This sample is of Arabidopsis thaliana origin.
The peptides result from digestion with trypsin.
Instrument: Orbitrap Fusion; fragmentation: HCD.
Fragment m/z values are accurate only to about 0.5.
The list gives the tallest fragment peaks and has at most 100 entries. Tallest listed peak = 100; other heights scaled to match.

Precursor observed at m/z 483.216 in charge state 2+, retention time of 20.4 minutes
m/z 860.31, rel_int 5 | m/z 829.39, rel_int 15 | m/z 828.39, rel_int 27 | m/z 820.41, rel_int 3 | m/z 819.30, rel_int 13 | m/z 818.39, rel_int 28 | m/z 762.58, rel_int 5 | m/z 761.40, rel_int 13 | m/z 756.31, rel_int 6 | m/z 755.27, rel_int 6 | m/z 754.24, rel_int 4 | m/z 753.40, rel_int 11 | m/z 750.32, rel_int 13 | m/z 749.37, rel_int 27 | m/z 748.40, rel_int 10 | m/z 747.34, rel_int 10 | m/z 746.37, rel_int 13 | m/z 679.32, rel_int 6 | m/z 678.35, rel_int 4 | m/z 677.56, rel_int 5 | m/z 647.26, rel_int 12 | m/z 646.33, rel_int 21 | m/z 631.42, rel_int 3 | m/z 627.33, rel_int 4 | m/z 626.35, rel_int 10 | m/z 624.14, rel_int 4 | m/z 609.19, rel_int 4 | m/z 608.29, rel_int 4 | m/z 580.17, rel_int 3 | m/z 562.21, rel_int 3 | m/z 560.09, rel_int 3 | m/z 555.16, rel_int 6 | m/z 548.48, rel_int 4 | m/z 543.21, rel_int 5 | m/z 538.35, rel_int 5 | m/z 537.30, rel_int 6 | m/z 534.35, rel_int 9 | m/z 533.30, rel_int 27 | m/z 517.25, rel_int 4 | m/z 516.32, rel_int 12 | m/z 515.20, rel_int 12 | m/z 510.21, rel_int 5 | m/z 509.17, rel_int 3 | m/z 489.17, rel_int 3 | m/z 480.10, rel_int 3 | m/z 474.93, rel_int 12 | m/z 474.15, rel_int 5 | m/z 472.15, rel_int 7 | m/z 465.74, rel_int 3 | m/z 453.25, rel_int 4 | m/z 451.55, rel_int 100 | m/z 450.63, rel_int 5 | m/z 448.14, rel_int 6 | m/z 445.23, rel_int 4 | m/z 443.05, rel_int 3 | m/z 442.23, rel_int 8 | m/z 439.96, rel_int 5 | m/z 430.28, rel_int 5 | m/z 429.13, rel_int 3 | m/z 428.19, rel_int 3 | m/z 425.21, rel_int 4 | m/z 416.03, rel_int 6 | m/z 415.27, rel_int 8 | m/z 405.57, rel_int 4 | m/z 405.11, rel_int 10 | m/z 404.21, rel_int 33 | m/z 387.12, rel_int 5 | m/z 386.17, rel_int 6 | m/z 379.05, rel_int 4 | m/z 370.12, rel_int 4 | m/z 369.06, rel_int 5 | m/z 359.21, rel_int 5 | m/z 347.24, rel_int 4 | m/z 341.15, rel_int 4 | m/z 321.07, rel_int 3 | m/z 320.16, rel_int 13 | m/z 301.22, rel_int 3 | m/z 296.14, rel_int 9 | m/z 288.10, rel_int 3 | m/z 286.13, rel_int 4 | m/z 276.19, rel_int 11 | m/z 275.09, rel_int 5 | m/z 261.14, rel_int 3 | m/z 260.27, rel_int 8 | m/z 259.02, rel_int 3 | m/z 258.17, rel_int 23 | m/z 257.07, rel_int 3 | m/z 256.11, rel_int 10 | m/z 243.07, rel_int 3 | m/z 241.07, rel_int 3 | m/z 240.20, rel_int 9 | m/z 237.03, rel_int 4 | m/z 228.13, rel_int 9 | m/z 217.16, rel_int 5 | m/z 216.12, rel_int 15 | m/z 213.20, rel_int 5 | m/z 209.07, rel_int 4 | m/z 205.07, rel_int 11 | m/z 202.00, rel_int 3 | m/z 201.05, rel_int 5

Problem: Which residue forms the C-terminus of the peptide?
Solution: Lysine, i.e. K.

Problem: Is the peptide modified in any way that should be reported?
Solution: Yes, namely oxidation on M1.

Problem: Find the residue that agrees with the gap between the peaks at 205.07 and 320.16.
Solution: gap=115.09; residue=aspartate (D); residue mass=115.03

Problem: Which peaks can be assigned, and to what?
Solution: y(2) at 276.19 | y(3) at 347.24 | y(4) at 404.21 | y(5) at 533.30 | y(6) at 646.33 | y(7) at 761.40 | y(8) at 818.39 | b(2) at 205.07 | b(3) at 320.16 | b(5) at 562.21 | y(4)-H2O at 386.17 | y(5)-H2O at 515.20 | y(2)-H2O or y(5)-H2O^2+ at 258.17 | y(4) iso1 at 405.11 | y(5) iso1 at 534.35 | y(7) iso1 at 762.58

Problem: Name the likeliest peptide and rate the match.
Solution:
1) M(+15.99)GDIEGAEK 99%

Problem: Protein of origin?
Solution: Pentatricopeptide repeat-containing protein At1g02150 (At1g02150, Q8LPS6), residues 358 to 366; number of other genes with the same peptide: 2.

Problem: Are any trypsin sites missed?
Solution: No.